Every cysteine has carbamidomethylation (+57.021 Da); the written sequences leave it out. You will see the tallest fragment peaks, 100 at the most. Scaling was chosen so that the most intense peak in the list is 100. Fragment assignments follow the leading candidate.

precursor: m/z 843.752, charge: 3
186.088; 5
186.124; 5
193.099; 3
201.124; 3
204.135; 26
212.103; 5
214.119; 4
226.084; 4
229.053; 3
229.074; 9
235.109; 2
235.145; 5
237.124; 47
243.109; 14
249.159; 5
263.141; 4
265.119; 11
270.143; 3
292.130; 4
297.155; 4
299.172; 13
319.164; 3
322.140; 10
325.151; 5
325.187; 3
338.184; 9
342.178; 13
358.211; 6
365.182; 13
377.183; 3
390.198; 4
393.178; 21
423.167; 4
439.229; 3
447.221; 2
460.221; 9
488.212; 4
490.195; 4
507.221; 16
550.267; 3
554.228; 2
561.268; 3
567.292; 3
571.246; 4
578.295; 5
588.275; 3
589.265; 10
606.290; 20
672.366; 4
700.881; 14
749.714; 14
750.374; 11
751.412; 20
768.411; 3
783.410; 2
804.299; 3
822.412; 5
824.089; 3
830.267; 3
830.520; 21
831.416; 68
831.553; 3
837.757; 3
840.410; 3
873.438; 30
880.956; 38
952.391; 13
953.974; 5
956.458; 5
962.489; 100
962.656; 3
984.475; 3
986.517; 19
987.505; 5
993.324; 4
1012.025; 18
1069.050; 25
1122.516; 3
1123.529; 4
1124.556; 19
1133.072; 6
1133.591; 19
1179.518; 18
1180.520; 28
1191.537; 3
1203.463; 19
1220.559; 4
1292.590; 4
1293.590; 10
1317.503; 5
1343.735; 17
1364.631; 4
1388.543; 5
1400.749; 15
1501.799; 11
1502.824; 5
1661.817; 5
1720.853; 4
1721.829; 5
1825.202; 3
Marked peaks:
  186.124 y2-H2O
  204.135 y2
  214.119 internal NV
  235.145 internal VY-CO
  237.124 a2
  243.109 internal QN
  263.141 internal VY
  265.119 b2
  292.130 internal YQ
  319.164 y3
  342.178 internal QNV
  358.211 internal PLF
  365.182 a3
  377.183 internal NVY
  390.198 y4
  393.178 b3
  423.167 internal YVC
  490.195 b4-NH3
  507.221 b4
  567.292 y10²⁺
  578.295 a5
  588.275 b5-H2O
  589.265 b5-NH3
  606.290 b5
  672.366 y12²⁺
  700.881 y13²⁺
  751.412 y14²⁺
  822.412 y15-H2O²⁺
  831.416 y15²⁺
  837.757 prec-H2O³⁺
  873.438 y8
  880.956 y16²⁺
  953.974 y17-NH3²⁺
  962.489 y17²⁺
  986.517 y9
  1012.025 y18²⁺
  1069.050 y19²⁺
  1124.556 y20-NH3²⁺
  1133.072 y20²⁺
  1133.591 y10
  1343.735 y12
  1400.749 y13
  1501.799 y14
  1661.817 y15
Putative peptide: TYQNVYVCTGPLFLPRTEADGK (prob. 0.99)
Modifications: only the fixed ones
Formula: C113H173N29O35S
Theoretical neutral mass: 2528.2370 Da
Explained intensity: 67%
Backbone bonds with an ion: 15 of 21
From protein: Endonuclease G, mitochondrial (Endog, O08600)
Position in protein: 186-207
Species: Mus musculus

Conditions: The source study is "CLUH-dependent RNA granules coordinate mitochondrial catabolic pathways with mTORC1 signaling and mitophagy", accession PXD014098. Sample: Mus musculus. Recorded for this sample: material: primary hepatocytes; genotype: liver-specific Cluh knockout. The protein sample was treated with trypsin for digestion. The fragmentation method was HCD, and the measurements were made on Q Exactive.